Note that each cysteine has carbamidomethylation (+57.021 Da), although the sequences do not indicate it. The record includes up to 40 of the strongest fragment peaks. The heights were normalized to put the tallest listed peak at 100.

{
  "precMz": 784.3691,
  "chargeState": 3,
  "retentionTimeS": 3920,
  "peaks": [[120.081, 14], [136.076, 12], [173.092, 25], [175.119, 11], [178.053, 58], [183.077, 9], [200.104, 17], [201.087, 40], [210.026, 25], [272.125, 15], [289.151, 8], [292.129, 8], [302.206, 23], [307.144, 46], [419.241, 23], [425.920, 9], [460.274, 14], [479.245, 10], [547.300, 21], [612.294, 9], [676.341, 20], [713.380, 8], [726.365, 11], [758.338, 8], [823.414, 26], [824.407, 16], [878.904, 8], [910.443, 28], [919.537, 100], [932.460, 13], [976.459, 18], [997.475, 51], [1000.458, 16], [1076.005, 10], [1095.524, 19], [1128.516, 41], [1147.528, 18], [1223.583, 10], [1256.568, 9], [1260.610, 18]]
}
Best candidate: AEAQPVHQAYQMSSFEQPFR (high, 99%)
Theoretical neutral mass: 2350.0801 Da
Precursor mass error: +2.3 ppm
Explained intensity: 53%
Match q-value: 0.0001
Protein's organism: Homo sapiens
Measured neutral mass: 2350.085 Da
Peak assignments:
- y1, 175.12
- y3, 419.24
- y4, 547.30
- y5, 676.34
- y6, 823.41
- y7, 910.44
- y8, 997.48
- y9, 1128.52
- y10, 1256.57
- y16++, 976.46
- y18++, 1076.01
- b2, 201.09
- b3, 272.13
- b9, 932.46
- b10, 1095.52
- b11, 1223.58
- b11++, 612.29
- b2-H2O, 183.08
- a2, 173.09
- AQ internal, 200.10
- YQ internal, 292.13
- imm F, 120.08
- imm Y, 136.08
Another precursor seems to contribute: DIEREDIEFICK [z=2] - y2 307.14, b6 758.34, b8 1000.46, b9 1147.53, b10 1260.61

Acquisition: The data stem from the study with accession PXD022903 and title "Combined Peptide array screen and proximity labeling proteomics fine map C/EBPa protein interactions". Sample from Homo sapiens. Experimental condition: strain: NB4; material: cells; extract: neutravidin pulldown of biotinylated proteins; method: BioID, label-free DDA, Q Exactive HF-X. The sample was digested using trypsin. Tandem mass spectra were obtained by HCD.